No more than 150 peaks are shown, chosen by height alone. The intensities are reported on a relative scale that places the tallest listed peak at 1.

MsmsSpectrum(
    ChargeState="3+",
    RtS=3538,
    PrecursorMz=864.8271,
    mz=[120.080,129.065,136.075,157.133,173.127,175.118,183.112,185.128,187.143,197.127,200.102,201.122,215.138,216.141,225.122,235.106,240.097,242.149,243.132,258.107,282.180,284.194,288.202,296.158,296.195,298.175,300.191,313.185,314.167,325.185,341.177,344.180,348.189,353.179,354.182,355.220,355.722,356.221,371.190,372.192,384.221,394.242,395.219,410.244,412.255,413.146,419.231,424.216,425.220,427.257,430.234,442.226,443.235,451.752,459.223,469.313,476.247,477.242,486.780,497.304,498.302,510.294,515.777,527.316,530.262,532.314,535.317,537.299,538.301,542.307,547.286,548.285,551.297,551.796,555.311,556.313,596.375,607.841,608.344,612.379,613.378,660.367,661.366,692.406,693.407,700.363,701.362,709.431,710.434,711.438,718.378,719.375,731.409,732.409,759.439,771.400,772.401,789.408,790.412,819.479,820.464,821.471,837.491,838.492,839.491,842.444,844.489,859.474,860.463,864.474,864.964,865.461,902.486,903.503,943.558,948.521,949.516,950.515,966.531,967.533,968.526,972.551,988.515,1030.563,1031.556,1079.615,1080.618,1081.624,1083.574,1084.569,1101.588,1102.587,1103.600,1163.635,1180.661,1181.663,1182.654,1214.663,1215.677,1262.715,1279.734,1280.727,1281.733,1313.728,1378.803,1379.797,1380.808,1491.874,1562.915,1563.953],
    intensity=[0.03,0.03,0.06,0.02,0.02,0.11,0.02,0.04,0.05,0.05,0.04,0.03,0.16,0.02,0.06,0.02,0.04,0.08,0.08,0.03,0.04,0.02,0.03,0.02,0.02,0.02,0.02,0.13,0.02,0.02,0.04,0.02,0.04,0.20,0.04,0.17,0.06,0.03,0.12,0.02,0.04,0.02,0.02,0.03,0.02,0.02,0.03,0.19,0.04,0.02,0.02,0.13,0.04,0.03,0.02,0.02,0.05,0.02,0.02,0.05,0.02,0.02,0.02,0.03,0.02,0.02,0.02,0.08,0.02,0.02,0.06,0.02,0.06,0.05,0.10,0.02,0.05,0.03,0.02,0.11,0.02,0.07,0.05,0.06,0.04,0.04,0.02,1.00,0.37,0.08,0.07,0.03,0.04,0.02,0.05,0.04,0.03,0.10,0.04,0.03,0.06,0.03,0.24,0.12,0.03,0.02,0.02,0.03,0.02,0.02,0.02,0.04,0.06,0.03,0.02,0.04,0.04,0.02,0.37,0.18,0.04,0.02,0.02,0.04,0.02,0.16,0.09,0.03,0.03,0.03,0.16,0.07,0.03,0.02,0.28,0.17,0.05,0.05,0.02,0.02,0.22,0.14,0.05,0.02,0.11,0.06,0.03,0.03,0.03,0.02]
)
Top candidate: ELQALYALQALVVTLEQPPNLLR (confident)
PTMs: none | Mass error: -3.5 ppm | Intensity explained: 82% | Protein's organism: Homo sapiens | Measured neutral mass: 2591.459 Da | Order not shown by the fragments: E1-L2, P19-L21
Peak annotations: 136.075 imm(Y), 157.133 AL-CO internal, 173.127 VT-CO internal, 175.118 y1, 183.112 VT-H2O internal, 185.128 AL internal, 200.102 QA internal, 201.122 VT internal, 215.138 a2, 216.141 a2 13C, 225.122 b2-H2O, 235.106 YA internal, 240.097 EQ-H2O internal, 242.149 LQ internal, 243.132 b2, 258.107 EQ internal, 282.180 VVT-H2O internal, 284.194 ALV internal, 288.202 y2, 298.175 y5-NH3 2+, 300.191 VVT internal, 313.185 LQA internal, 325.185 PNL internal, 344.180 TLE internal, 348.189 ALY internal, 353.179 b3-H2O, 354.182 b3-H2O 13C, 355.220 y6 2+, 355.722 y6 2+ 13C, 356.221 y6 2+ 13C2, 371.190 b3, 372.192 b3 13C, 384.221 ALQA internal, 412.255 QALV internal, 424.216 b4-H2O, 425.220 b4-H2O 13C, 442.226 b4, 476.247 QALY internal, 527.316 a5, 535.317 PPNLL internal, 537.299 b5-H2O, 538.301 b5-H2O 13C, 555.311 b5, 556.313 b5 13C, 612.379 y5, 613.378 y5 13C, 692.406 y6-NH3, 693.407 y6-NH3 13C, 700.363 b6-H2O, 701.362 b6-H2O 13C, 709.431 y6, 710.434 y6 13C, 711.438 y6 13C2, 718.378 b6, 719.375 b6 13C, 771.400 b7-H2O, 772.401 b7-H2O 13C, 789.408 b7, 790.412 b7 13C, 820.464 y7-NH3, 821.471 y7-NH3 13C, 837.491 y7, 838.492 y7 13C, 839.491 y7 13C2, 902.486 b8, 948.521 y8-H2O, 949.516 y8-H2O 13C, 950.515 y8-H2O 13C2, 966.531 y8, 967.533 y8 13C, 1030.563 b9, 1079.615 y9, 1080.618 y9 13C, 1081.624 y9 13C2, 1083.574 b10-H2O, 1084.569 b10-NH3, 1101.588 b10, 1102.587 b10 13C, 1103.600 b10 13C2, 1163.635 y10-NH3, 1180.661 y10, 1181.663 y10 13C, 1214.663 b11, 1262.715 y11-NH3, 1279.734 y11, 1280.727 y11 13C, 1281.733 y11 13C2, 1313.728 b12, 1378.803 y12, 1379.797 y12 13C, 1380.808 y12 13C2, 1491.874 y13, 1562.915 y14

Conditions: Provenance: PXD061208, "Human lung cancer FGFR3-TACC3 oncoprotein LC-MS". Source species: Homo sapiens. Recorded for this sample: strain: A549; material: cell lysate immunoprecipitate; extract: anti-FLAG immunoprecipitation. Digestion was done with trypsin. The measurements used Orbitrap Exploris 480 as the mass spectrometer and HCD for fragmentation.